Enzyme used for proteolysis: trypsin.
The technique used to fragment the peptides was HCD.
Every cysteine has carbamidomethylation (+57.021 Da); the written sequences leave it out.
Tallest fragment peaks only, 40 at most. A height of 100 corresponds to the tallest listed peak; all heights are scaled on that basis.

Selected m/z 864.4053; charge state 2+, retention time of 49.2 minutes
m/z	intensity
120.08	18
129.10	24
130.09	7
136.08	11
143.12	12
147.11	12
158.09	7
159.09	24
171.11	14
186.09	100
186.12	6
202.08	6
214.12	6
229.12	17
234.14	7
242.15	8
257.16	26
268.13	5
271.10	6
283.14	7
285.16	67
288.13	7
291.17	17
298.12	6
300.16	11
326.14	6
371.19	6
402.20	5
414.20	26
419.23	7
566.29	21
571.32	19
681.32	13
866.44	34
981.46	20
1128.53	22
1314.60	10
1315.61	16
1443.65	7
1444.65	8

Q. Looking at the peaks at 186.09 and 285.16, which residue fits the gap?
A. The gap equals 99.07 and corresponds to valine (V), which has a residue mass of 99.07.

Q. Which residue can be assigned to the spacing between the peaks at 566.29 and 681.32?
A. Gap: 115.03 | Match: aspartate (D) | Residue mass: 115.03

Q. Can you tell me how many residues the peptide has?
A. 15 residues.

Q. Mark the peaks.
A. 147.11 = y(1), 234.14 = y(2), 291.17 = y(3), 419.23 = y(4), 566.29 = y(5), 681.32 = y(6), 866.44 = y(8), 981.46 = y(9), 1128.53 = y(10), 1314.60 = y(11), 1443.65 = y(12), 186.09 = b(2), 285.16 = b(3), 414.20 = b(4), 129.10 = y(1)-18, 130.09 = y(1)-17, 402.20 = y(4)-17, 158.09 = a(2), 257.16 = a(3), 143.12 = int(AV-28), 171.11 = int(AV), 186.12 = int(GK), 229.12 = int(VE), 300.16 = int(AVE), 120.08 = immonium F, 159.09 = immonium W, 1315.61 = y(11)+i, 1444.65 = y(12)+i

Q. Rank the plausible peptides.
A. [Carbamyl]-AAVEWFDGKDFQGSK (99%)

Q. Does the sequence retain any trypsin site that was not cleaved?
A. Yes: after K9 (1 in all).

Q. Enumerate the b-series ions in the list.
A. b2, b3 and b4.

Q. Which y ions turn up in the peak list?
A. y1, y2, y3, y4, y5, y6, y8, y9, y10, y11 and y12.